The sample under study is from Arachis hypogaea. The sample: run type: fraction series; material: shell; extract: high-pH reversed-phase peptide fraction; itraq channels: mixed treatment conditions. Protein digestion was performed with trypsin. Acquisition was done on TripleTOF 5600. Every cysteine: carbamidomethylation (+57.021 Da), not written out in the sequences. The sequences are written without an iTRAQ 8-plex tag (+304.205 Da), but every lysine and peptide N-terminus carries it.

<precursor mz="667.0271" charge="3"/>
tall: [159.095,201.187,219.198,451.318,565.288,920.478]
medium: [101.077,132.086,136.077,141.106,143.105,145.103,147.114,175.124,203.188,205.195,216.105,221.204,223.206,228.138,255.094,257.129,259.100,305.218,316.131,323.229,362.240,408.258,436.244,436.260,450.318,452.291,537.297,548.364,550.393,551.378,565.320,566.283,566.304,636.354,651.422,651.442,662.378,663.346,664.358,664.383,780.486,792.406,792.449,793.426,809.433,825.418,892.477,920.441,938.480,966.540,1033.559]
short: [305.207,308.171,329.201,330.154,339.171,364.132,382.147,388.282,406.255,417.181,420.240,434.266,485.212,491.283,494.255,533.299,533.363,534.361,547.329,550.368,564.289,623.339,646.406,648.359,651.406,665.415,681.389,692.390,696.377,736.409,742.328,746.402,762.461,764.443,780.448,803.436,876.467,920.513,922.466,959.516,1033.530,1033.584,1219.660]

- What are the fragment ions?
  - imm(W), 159.10
- a1, 408.26
- b1, 436.26
- y1, 451.32
- y2-NH3, 533.36
- a2, 537.30
- y2, 550.39
- b2, 565.29
- y3, 651.44
- b3, 664.36
- y4-H2O, 762.46
- y4, 780.49
- b5, 920.48
- y5, 966.54
- b6, 1033.56
- b7, 1219.66

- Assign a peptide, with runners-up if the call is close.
  MEVQQIWETVK - 99%

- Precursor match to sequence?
  The calculated value is m/z 667.0429, and the resulting error is -23.7 ppm.